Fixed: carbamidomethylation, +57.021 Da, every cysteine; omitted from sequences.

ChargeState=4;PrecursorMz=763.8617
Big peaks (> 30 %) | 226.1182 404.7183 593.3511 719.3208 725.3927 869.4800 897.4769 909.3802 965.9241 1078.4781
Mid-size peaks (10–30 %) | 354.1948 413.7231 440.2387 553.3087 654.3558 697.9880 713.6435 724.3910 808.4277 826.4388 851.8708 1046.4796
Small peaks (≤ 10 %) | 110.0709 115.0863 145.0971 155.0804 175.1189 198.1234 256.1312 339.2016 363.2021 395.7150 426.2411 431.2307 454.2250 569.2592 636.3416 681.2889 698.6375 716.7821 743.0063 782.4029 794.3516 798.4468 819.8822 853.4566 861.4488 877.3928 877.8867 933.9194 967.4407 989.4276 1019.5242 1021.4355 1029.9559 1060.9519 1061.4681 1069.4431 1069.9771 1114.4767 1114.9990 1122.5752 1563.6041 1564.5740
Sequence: DRAPLTATAPQLDDEEM(+15.99)YSAHMPAHLR 0.99
Explained intensity: 82%; Source protein: Marginal zone B- and B1-cell-specific protein (MZB1, Q8WU39); Measured neutral mass: 3051.418 Da; Residues the ladder does not order: D1-L5, E15-Y18, S19-A20, P23-L26
Fragment ions: 897.4769 b_9, 1078.4781 y_18^2, 719.3208 y_18^3, 593.3511 y_5, 404.7183 b_8-18^2, 909.3802 y_15^2, 226.1182 internal-PQ, 869.4800 a_9, 725.3927 b_7, 965.9241 y_16^2, 1046.4796 y_18-64^2, 808.4277 b_8-18, 826.4388 b_8, 654.3558 b_6, 724.3910 y_6, 553.3087 b_5, 354.1948 b_7-18^2, 440.2387 b_9-18^2, 413.7231 b_8^2, 851.8708 y_14^2, 1029.9559 y_17^2, 933.9194 y_16-64^2, 861.4488 y_7, 339.2016 internal-PQL, 198.1234 internal-PQ-28, 1021.4355 y_17-17^2, 1019.5242 y_9, 798.4468 a_8, 431.2307 y_7^2, 569.2592 internal-PQLDD, 175.1189 y_1, 794.3516 y_13^2, 743.0063 y_19^3, 636.3416 b_6-18, 363.2021 b_7^2, 110.0709 immonium H

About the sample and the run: The analysed material came from Homo sapiens. Note that fragmentation was by HCD.